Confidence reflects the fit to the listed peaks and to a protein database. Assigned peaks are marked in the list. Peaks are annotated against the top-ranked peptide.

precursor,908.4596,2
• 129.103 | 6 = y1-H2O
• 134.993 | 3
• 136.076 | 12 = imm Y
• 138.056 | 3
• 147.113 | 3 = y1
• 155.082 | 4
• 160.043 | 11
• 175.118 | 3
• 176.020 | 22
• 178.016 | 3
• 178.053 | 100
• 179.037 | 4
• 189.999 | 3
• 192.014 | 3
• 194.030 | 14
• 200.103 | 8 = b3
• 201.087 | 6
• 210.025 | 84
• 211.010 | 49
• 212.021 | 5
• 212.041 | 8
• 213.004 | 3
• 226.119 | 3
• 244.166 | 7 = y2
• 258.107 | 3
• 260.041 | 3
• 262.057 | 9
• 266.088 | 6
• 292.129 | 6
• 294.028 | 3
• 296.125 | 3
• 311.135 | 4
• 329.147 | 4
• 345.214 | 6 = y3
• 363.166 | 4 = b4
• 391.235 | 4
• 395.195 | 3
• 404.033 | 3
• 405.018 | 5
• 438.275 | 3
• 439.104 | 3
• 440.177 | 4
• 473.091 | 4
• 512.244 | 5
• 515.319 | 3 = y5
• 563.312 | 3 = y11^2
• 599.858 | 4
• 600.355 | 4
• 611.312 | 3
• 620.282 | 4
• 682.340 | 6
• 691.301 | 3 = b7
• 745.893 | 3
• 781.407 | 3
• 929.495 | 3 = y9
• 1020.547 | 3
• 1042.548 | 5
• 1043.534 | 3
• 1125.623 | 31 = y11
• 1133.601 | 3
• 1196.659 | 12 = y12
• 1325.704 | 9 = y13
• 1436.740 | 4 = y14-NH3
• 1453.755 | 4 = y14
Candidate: GAAYQEAPVDAEVAVTPK
Confidence in the match: 0.99
Other possibilities: none
Formula: C80H126N20O28 | Error: -0.2 ppm | Explained intensity: 21% | Cleavages seen: 10 of 17 | From protein: Otopterin-like a isoform p (OtopLa, A0A8K1YXJ9) | Taxon: Drosophila melanogaster

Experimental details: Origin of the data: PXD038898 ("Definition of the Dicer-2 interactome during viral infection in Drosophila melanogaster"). The sample originates from Drosophila melanogaster. Digestion was done with trypsin. Instrument used: Q Exactive.